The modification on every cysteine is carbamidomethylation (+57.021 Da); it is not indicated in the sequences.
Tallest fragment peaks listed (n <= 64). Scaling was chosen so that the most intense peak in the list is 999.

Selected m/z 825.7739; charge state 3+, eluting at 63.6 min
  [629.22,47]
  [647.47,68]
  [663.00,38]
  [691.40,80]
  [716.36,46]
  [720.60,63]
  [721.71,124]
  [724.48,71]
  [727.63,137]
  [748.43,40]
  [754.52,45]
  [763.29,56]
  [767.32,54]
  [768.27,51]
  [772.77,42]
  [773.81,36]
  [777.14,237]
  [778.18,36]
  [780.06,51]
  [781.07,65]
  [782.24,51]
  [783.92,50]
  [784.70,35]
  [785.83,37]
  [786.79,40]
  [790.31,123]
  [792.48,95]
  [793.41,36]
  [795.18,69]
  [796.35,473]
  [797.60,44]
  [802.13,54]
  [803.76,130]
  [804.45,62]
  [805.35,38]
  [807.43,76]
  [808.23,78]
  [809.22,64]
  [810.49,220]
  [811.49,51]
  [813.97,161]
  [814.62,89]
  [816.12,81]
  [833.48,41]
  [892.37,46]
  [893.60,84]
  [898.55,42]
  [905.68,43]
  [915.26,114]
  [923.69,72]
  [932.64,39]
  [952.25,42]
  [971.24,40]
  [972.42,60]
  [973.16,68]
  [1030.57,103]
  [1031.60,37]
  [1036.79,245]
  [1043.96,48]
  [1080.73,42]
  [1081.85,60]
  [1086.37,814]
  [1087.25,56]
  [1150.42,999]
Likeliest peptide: IELSGVKNIGELAEVLYDKVQSA [90%]
Share of listed intensity explained: 54%; Cleavages seen: 7 of 22; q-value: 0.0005; Protein match: Polyketide biosynthesis acyl-carrier-protein AcpK (acpK, Q7PC63); Location: 60-82; Species: Bacillus subtilis; Measured neutral mass: 2474.300 Da; Order taken from the database: I1-V15, D18-K19
Peaks accounted for: y6+ = 647.47 | y7+ = 810.49 | y8+ = 923.69 | b15++ = 777.14 | b17++ = 915.26 | b19++ = 1036.79 | b20++ = 1086.37 | b21++ = 1150.42 | b22+++ = 796.35 | y7-H2O+ = 792.48 | b7+ or b14++ = 727.63 | y7-H2O+ isotope = 793.41 | y7+ isotope = 811.49

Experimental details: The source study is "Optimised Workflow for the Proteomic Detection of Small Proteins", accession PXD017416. Source organism: Bacillus subtilis subsp. subtilis str. 168. Proteins were subjected to digestion with trypsin. Fragmentation was carried out by CID. Fragment masses are of low resolution, good to about 0.5 m/z.